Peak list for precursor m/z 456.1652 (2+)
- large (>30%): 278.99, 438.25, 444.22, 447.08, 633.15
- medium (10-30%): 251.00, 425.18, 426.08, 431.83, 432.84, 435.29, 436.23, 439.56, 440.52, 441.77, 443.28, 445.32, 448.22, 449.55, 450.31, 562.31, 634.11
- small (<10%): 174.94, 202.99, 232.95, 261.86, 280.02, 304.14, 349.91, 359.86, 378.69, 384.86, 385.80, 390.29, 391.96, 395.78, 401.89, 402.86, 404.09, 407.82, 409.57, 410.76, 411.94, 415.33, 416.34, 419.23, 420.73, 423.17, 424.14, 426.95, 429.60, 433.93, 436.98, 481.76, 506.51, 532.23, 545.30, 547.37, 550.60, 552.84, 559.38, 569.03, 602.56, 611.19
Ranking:
1. C[Methylthio]EAEEER (fairly confident, 95%)
Elemental formula: C33H54N10O16S2
Calculated mass: 910.3161 Da
Error: -0.2 ppm
Bond coverage: 4 of 6
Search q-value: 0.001
Termini: one end was not made by the enzyme
Order taken from the database: C1-E2
Interpreted peaks: 174.94 -> y1+ | 251.00 -> a2+ | 278.99 -> b2+ | 304.14 -> y2+ | 349.91 -> b3+ | 447.08 -> precursor-H2O++ | 562.31 -> y4+ | 633.15 -> y5+ | 634.11 -> y5+ 13C

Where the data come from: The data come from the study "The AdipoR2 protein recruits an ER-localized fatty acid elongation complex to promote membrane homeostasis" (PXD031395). Organisms in this study: Caenorhabditis elegans and Homo sapiens. The sample: material: whole worms; extract: anti-HA immunoprecipitate; method: Orbitrap Fusion, CID ion trap. Digestion: trypsin. MS/MS fragmentation: CID. Expect fragment mass errors of up to 0.5 m/z.